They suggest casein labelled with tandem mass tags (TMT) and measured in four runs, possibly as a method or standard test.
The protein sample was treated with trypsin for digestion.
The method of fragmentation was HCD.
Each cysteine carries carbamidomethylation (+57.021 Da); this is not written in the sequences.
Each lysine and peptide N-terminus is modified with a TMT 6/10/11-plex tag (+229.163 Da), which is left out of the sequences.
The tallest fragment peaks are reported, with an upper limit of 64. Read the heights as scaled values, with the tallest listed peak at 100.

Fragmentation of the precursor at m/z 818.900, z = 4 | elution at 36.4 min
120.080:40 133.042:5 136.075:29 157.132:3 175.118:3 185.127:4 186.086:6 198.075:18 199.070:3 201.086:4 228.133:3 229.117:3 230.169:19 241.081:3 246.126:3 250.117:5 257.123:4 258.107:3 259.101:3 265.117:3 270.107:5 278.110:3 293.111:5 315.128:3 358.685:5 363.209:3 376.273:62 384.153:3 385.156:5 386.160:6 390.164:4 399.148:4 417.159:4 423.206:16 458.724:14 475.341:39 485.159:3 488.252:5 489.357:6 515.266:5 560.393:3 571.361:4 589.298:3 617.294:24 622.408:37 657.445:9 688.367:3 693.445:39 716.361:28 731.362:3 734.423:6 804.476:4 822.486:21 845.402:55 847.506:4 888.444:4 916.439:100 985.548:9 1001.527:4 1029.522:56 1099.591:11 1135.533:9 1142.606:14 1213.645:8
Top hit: EEEVEALLAGQEDSNGCINYEAFVK (high)
Modifications: only the fixed ones | Molecular formula: C136[13C]8H224N32[15N]2O50S | Explained intensity: 82% | Cleavages seen: 15 of 24 | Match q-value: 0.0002 | Neutral mass: 3271.571 Da | Order taken from the database: E1-E2, G10-I18
Explained peaks: y1 = 376.273, y2 = 475.341, y3 = 622.408, y4 = 693.445, y5 = 822.486, y6 = 985.548, y7 = 1099.591, b2 = 488.252, b3 = 617.294, b4 = 716.361, b5 = 845.402, b6 = 916.439, b7 = 1029.522, b8 = 1142.606, b9 = 1213.645, y5-H2O = 804.476, a3 = 589.298, a4 = 688.367, a6 = 888.444, a7 = 1001.527, int AL-CO = 157.132, int AL = 185.127, int GQ = 186.086, int EA = 201.086, int IN = 228.133, int EV = 229.117, int NY-CO = 250.117, int AGQ = 257.123, int QE = 258.107, int SNG = 259.101, int YE-CO = 265.117, int NY = 278.110, int YE = 293.111, int GQE = 315.128, immonium F = 120.080, immonium C(cam) = 133.042, immonium Y = 136.075, tag ion = 230.169